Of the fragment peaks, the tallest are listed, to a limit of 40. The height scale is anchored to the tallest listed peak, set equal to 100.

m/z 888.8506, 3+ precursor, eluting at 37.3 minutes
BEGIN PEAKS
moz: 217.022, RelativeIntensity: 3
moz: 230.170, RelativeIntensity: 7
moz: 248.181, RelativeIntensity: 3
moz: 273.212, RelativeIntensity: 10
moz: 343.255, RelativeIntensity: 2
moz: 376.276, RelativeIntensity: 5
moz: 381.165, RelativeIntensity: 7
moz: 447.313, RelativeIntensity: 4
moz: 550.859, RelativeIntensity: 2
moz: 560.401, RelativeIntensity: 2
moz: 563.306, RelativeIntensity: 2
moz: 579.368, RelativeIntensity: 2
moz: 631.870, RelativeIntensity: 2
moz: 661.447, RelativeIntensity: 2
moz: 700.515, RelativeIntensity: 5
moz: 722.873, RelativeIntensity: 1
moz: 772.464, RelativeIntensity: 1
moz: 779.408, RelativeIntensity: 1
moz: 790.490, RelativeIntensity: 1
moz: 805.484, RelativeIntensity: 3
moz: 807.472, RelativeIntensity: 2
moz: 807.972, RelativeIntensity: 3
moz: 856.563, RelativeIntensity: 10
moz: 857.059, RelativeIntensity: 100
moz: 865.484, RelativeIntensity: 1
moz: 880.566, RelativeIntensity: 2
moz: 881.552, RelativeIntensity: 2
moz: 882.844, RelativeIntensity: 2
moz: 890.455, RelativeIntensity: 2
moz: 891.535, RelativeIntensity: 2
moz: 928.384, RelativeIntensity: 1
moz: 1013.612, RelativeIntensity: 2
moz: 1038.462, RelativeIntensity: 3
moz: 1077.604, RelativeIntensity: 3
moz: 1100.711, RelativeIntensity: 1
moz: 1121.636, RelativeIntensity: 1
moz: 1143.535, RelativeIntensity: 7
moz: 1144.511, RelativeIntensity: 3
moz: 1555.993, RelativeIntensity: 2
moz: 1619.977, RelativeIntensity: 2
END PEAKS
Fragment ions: 376.276 y1 +K[+229.1629], 447.313 y2 +A, 560.401 y3 +I, 661.447 y4 +T, 790.490 y5 +E, 891.535 y6 +T, 1121.636 y8 +TE, 1100.711 b6, 550.859 b6++, 579.368 b7++ +G, 772.464 b11++, 882.844 precursor-H2O+++, 230.170 intact tag
ID: [+229.1629]-K[+229.1629]EITGIGPSTTTETETIAK[+229.1629] (90%)
PTMs: a TMT 6/10/11-plex tag on the N-terminus, a TMT 6/10/11-plex tag on K1 and a TMT 6/10/11-plex tag on K19
Elemental formula: C108[13C]12H205N24[15N]3O39
Matched intensity: 15%

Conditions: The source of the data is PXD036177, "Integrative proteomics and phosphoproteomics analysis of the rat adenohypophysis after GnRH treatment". Biological source: Rattus norvegicus. Sample conditions: material: adenohypophysis; multiplexed conditions: negative control and GnRH (gonadorelin) treated. Digestion of the proteins employed trypsin. Instrument and fragmentation method: Q Exactive HF, HCD.